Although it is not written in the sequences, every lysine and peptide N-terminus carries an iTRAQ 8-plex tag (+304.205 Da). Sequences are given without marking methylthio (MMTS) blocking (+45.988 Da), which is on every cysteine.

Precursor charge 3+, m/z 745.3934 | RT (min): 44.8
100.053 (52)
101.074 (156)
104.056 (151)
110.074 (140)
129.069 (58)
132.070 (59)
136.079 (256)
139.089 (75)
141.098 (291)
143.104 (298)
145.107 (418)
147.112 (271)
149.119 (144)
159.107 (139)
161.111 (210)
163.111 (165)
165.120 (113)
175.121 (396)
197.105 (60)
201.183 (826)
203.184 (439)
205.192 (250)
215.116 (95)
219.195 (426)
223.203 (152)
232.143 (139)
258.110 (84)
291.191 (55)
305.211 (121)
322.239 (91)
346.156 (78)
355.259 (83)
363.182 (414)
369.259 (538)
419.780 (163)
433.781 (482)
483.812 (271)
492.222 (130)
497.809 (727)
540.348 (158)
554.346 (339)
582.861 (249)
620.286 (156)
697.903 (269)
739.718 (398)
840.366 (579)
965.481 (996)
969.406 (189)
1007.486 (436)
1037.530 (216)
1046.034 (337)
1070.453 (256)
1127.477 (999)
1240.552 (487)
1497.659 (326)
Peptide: KEQLGTEGYQEMGR
Reliability: 99%
Alternative assignments: none close
Mods: only the fixed ones; Theoretical neutral mass: 2233.1622 Da; Share of listed intensity explained: 50%; Bonds covered: 12 of 13; Observed mass: 2233.158 Da
Annotation:
y1 +R 175.121
y2 +G 232.143
y3 +M 363.182
y4 +E 492.222
y5 +Q 620.286
y7 +GY 840.366
y8 +E 969.406
y9 +T 1070.453
y10 +G 1127.477
y11 +L 1240.552
y13 +EQ 1497.659
b1^2+ +K 369.259
b2^2+ +E 433.781
b3^2+ +Q 497.809
b4^2+ +L 554.346
b5^2+ +G 582.861
b7^2+ +TE 697.903
y2-NH3 215.116
y3-NH3 346.156
precursor-NH3^3+ 739.718
internal EQ 258.110
imm Y 136.079
whole tag 305.211

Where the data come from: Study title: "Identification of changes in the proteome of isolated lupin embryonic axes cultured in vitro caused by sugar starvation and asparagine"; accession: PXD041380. The study's record names Lupinus albus and Lupinus mutabilis. Axes ground in liquid nitrogen, Tris buffer extraction, TCA/acetone precipitation, FASP digestion, iTRAQ 8plex labelling, pooled, high-pH reversed-phase fractionation (25 fractions), LC-MS/MS on Q Exactive. Conditions of this sample: material: embryonic axes; time: 96 h in vitro culture; medium: Heller medium. Proteins were proteolysed with trypsin. Instrument used: Q Exactive.